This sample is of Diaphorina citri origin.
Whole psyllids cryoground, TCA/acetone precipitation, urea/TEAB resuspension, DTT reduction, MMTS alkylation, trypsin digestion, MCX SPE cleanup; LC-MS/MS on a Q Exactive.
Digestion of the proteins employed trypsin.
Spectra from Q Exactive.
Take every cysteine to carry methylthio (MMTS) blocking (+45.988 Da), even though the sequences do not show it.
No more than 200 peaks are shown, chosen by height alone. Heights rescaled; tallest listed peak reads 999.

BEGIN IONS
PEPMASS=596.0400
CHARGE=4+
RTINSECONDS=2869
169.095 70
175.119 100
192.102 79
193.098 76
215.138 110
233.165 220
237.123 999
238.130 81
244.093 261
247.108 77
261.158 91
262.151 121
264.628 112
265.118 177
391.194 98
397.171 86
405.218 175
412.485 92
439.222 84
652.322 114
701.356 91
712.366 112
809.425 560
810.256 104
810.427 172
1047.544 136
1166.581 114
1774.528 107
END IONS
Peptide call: TYDQLNTELHDELPALHESR
Confidence: very likely
PTMs: none
Calculated mass: 2380.1295 Da
Bonds covered: 9 of 19
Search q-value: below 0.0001
Protein: Myc box-dependent-interacting protein 1 (LOC103516683, A0A3Q0J8L9)
Species: Diaphorina citri
Measured neutral mass: 2380.131 Da
Annotation: 237.123 [a2], 809.425 [y7], 244.093 [DQ internal], 265.118 [b2], 405.218 [y7 2+], 810.427 [y7 13C], 262.151 [y2], 652.322 [y11 2+], 1166.581 [y10], 712.366 [y6], 264.628 [y4 2+], 175.119 [y1], 391.194 [y3], 238.130 [y6 3+], 247.108 [b2-H2O], 169.095 [PA internal]